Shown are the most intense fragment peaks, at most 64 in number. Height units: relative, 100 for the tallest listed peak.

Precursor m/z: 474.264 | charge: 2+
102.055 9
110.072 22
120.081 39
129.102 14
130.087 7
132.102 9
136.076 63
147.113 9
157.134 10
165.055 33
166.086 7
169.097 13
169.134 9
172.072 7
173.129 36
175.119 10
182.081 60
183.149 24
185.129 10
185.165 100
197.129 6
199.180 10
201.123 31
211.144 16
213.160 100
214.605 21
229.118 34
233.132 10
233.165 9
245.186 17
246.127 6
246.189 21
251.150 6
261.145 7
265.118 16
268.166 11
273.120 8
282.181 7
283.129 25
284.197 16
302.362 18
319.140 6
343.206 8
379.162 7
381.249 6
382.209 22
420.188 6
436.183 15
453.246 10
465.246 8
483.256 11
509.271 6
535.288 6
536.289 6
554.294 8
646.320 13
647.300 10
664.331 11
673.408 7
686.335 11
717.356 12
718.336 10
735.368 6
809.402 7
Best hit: VLAPIGNTY (high)
Mods: none
Intensity explained: 55%
Backbone bonds with an ion: 5 of 8
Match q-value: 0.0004
Neutral mass: 946.513 Da
Cleavage: one end was not made by the enzyme
Peaks accounted for:
102.055 9 ?
110.072 22 ?
120.081 39 ?
129.102 14 ?
130.087 7 ?
132.102 9 ?
136.076 63 Y immonium
147.113 9 ?
157.134 10 int(LA-CO)
165.055 33 ?
166.086 7 ?
169.097 13 int(AP)
169.134 9 ?
172.072 7 int(GN)
173.129 36 ?
175.119 10 ?
182.081 60 y1
183.149 24 int(PI-CO)
185.129 10 int(LA)
185.165 100 a2
197.129 6 ?
199.180 10 ?
201.123 31 ?
211.144 16 int(PI)
213.160 100 b2
214.605 21 ?
229.118 34 ?
233.132 10 ?
233.165 9 ?
245.186 17 ?
246.127 6 ?
246.189 21 ?
251.150 6 ?
261.145 7 ?
265.118 16 y2-H2O
268.166 11 int(PIG)
273.120 8 int(GNT)
282.181 7 int(LAP)
283.129 25 y2
284.197 16 b3
302.362 18 ?
319.140 6 ?
343.206 8 ?
379.162 7 y3-H2O
381.249 6 b4
382.209 22 int(PIGN)
420.188 6 ?
436.183 15 y4-H2O
453.246 10 ?
465.246 8 ?
483.256 11 int(PIGNT)
509.271 6 ?
535.288 6 ?
536.289 6 ?
554.294 8 ?
646.320 13 y6-H2O
647.300 10 y6-NH3
664.331 11 y6
673.408 7 ?
686.335 11 ?
717.356 12 y7-H2O
718.336 10 y7-NH3
735.368 6 y7
809.402 7 ?

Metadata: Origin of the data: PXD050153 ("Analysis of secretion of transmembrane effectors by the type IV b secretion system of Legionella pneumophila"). The material is from Legionella pneumophila. Proteins were subjected to digestion with trypsin. MS instrument: Q Exactive | fragmentation: HCD.